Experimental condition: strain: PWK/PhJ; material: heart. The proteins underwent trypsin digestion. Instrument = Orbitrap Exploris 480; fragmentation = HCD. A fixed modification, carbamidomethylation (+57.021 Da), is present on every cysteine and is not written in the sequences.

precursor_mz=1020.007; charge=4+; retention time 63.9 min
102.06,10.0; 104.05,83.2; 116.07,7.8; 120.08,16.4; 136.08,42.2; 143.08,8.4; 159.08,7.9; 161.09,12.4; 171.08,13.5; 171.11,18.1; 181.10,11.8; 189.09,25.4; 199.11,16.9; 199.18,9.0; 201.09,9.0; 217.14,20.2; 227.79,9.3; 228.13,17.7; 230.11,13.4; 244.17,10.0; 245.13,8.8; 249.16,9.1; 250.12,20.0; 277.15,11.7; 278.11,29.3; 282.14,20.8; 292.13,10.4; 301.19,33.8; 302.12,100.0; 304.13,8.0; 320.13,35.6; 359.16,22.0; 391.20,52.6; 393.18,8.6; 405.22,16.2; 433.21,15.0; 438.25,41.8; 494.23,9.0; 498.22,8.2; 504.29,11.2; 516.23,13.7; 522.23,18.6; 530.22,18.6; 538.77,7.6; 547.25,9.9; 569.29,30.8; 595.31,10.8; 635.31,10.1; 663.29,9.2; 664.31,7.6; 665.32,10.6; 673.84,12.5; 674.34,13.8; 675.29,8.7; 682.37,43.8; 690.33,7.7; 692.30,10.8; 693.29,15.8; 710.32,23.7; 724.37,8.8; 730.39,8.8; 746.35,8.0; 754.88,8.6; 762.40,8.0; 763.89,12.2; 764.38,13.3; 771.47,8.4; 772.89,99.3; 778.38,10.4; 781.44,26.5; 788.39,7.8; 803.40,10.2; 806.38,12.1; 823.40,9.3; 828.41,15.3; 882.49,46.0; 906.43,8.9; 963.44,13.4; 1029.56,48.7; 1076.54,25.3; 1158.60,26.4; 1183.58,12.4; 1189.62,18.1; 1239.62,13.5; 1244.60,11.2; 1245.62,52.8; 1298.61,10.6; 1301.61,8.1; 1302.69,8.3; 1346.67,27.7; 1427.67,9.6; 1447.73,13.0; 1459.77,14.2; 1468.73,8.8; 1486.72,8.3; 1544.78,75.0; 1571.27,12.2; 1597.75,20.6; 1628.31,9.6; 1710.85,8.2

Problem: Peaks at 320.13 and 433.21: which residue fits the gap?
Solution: The gap is 113.08, which matches leucine or isoleucine (L/I), residue mass 113.08.

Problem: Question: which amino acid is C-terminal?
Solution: That is lysine (K).

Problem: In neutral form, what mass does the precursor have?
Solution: Neutral mass = 4 × (m/z − 1.00728) = 4075.999 Da.

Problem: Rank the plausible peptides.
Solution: STMINYLLGLEDTRYQLYTGAEPTTSEFTVLMHGPK
P(correct): 0.99

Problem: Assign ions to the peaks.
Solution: 102.06 is imm. E; 104.05 is imm. M; 120.08 is imm. F; 136.08 is imm. Y; 159.08 is int(TG); 161.09 is a(2); 171.08 is b(2)-H2O; 171.11 is int(LG); 181.10 is int(PT-H2O); 189.09 is b(2); 199.11 is int(PT); 201.09 is int(AE); 217.14 is int(MI-CO); 228.13 is int(IN); 230.11 is int(TGA); 244.17 is y(2); 245.13 is int(MI); 249.16 is int(YL-CO); 250.12 is int(NY-CO); 277.15 is int(YL); 278.11 is int(NY); 292.13 is a(3); 301.19 is y(3); 302.12 is b(3)-H2O; 320.13 is b(3); 391.20 is int(INY); 393.18 is int(YTGA); 405.22 is a(4); 433.21 is b(4); 438.25 is y(4); 504.29 is int(INYL); 516.23 is int(PTTSE); 530.22 is b(5)-NH3; 547.25 is b(5); 569.29 is y(5); 673.84 is y(12)++; 674.34 is y(12)++ iso1; 682.37 is y(6); 692.30 is b(6)-H2O; 693.29 is b(6)-NH3; 710.32 is b(6); 724.37 is y(13)++; 763.89 is y(14)-H2O++; 764.38 is y(14)-NH3++; 772.89 is y(14)++; 781.44 is y(7); 806.38 is b(7)-NH3; 823.40 is b(7); 828.41 is y(15)-H2O++; 882.49 is y(8); 1029.56 is y(9); 1158.60 is y(10); 1245.62 is y(11); 1346.67 is y(12); 1447.73 is y(13); 1544.78 is y(14); 1571.27 is y(28)++

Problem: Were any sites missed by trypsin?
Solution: The peptide has 1, after R14.

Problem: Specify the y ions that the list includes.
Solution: y2, y3, y4, y5, y6, y7, y8, y9, y10, y11, y12, y13, y14 and y28.

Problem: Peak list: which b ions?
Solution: b2, b3, b4, b5, b6 and b7.